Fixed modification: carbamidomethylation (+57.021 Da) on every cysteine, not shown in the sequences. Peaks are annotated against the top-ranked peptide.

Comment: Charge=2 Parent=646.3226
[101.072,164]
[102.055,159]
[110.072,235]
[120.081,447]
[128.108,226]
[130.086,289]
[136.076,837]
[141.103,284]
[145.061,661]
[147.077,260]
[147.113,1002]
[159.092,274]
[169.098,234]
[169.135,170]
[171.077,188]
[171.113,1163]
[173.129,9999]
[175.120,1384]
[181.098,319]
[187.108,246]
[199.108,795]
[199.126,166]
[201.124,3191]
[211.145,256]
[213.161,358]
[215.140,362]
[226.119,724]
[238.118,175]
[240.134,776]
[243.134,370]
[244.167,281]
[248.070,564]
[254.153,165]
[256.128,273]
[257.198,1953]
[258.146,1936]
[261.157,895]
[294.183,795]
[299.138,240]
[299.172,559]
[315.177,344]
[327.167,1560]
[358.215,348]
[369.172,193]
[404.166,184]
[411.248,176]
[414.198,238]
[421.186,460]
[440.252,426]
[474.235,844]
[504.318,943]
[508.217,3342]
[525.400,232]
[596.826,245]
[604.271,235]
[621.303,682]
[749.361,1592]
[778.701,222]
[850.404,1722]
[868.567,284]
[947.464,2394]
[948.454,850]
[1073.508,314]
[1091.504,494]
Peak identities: 130.086 -> y1-17, 145.061 -> int. GS, 147.113 -> y1, 171.113 -> int. LG, 173.129 -> a2, 181.098 -> int. PT-18, 199.108 -> int. PT, 201.124 -> b2, 238.118 -> int. PTG-18, 240.134 -> b3-18, 248.070 -> int. SC, 256.128 -> int. PTG, 258.146 -> b3, 261.157 -> y2, 327.167 -> b4-18, 404.166 -> y3-17, 421.186 -> y3, 440.252 -> int. PTGAI, 474.235 -> y9^2+, 508.217 -> y4, 604.271 -> y5-17, 621.303 -> y5, 749.361 -> y7, 850.404 -> y8, 947.464 -> y9, 1073.508 -> y11-18, 1091.504 -> y11
Likeliest peptide: SLGSPTGAISCNK (0.99)
Precursor neutral mass: 1290.631 Da
Order not shown by the fragments: S1-L2, G7-A8

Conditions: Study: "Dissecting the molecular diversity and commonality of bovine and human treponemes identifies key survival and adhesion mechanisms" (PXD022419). Enzymatic digestion was performed using trypsin. Acquisition instrument: Q Exactive.